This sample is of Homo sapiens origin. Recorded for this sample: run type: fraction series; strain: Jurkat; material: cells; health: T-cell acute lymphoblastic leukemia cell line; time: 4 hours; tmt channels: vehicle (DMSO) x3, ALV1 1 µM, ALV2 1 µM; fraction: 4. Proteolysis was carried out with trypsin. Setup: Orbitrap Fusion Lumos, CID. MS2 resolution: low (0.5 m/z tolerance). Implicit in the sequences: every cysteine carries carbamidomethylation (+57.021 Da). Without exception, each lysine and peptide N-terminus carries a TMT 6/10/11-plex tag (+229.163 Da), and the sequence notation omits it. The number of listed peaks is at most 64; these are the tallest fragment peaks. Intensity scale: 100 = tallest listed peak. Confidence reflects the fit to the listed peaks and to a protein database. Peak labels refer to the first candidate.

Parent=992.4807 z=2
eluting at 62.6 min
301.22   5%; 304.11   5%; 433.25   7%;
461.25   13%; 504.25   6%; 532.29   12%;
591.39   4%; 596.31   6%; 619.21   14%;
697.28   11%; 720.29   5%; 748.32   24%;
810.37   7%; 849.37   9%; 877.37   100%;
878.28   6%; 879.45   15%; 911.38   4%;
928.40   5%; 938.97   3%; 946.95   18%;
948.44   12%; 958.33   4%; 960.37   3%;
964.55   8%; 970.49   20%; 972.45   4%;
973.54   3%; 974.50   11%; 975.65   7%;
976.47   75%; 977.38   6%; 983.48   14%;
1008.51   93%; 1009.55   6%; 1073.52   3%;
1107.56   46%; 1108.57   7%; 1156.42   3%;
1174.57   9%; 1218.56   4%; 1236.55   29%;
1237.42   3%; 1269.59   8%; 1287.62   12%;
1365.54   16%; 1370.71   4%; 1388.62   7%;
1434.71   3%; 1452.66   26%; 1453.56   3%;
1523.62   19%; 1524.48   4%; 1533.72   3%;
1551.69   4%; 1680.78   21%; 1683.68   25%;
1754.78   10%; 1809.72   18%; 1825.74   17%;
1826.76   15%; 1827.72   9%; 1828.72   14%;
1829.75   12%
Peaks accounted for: b6 = 877.37; y8 = 1008.51; b7 = 976.47; y9 = 1107.56; y10 = 1236.55; y12 = 1452.66; y14 = 1683.68; b5 = 748.32; b13 = 1680.78; y13 = 1523.62; b14 = 1809.72; y11 = 1365.54; prec-H2O++ = 983.48; b4 = 619.21; b2 = 461.25; a7 = 948.44; b10 = 1287.62; b3 = 532.29; y5 = 697.28; b9 = 1174.57; a6 = 849.37; b10-H2O = 1269.59; y6 = 810.37; y9 iso1 = 1108.57; b11 = 1388.62; b7 iso1 = 977.38; y8 iso1 = 1009.55; a3 = 504.25; b6 iso1 = 878.28; y4 = 596.31; a5 = 720.29; b1 = 301.22; y2 = 304.11; b7-H2O = 958.33; y10-H2O = 1218.56; b11-H2O = 1370.71; b12 = 1551.69; y13 iso1 = 1524.48; y7 = 911.38; a4 = 591.39; b9-H2O = 1156.42; y12 iso1 = 1453.56; b12-H2O = 1533.72; b8 = 1073.52; y10 iso1 = 1237.42; y12-H2O = 1434.71
Proposed sequence: ACASEEVPTLTYEER [99%]
PTMs: only the fixed ones
Chemical formula: C81[13C]4H135N20[15N]O31S
Mass error: +0.5 ppm
Cleavages seen: 14 of 14
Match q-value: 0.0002
Source protein: Leucine-zipper-like transcriptional regulator 1 (LZTR1, Q8N653)
Residues: 341-355
Species: Homo sapiens
Observed mass: 1982.947 Da